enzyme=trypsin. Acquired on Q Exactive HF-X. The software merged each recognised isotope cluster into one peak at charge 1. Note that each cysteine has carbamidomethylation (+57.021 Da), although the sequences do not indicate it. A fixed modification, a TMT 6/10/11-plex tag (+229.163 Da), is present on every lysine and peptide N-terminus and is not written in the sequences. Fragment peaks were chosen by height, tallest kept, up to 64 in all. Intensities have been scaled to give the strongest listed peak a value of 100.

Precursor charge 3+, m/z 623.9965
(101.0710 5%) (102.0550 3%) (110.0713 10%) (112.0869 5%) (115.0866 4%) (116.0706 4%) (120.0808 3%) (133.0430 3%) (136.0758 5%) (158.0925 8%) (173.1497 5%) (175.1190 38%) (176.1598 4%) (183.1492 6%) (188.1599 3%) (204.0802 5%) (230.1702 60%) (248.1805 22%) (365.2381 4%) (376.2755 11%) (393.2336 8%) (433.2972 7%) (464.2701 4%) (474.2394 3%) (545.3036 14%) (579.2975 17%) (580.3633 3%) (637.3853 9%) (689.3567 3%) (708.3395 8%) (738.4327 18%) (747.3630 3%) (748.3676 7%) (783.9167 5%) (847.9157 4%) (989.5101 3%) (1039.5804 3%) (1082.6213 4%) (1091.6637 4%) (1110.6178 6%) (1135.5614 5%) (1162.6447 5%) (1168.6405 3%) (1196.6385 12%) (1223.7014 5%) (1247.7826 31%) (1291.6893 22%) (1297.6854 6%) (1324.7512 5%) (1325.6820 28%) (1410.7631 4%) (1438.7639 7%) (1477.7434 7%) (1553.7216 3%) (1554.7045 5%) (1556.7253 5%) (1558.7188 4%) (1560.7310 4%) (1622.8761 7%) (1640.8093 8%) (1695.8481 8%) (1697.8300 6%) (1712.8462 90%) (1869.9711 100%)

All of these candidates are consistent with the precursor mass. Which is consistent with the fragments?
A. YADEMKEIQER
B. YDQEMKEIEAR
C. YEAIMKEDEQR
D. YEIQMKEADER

Best fit: A
Matched b and y ions per candidate: 13 for A, 4 for B, 5 for C and 5 for D.

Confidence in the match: 99%
What each peak is:
m/z 101.0710: Q immonium
m/z 102.0550: E immonium
m/z 112.0869: R-NH3 immonium
m/z 136.0758: Y immonium
m/z 158.0925: y1-NH3
m/z 175.1190: y1
m/z 230.1702: cleaved tag
m/z 365.2381: a1
m/z 393.2336: b1
m/z 464.2701: b2
m/z 545.3036: y4
m/z 579.2975: b3
m/z 708.3395: b4
m/z 783.9167: b9 2+
m/z 1162.6447: y7
m/z 1168.6405: a6
m/z 1196.6385: b6
m/z 1291.6893: y8
m/z 1297.6854: a7
m/z 1325.6820: b7
m/z 1410.7631: a8
m/z 1438.7639: b8
m/z 1477.7434: y10
m/z 1869.9711: p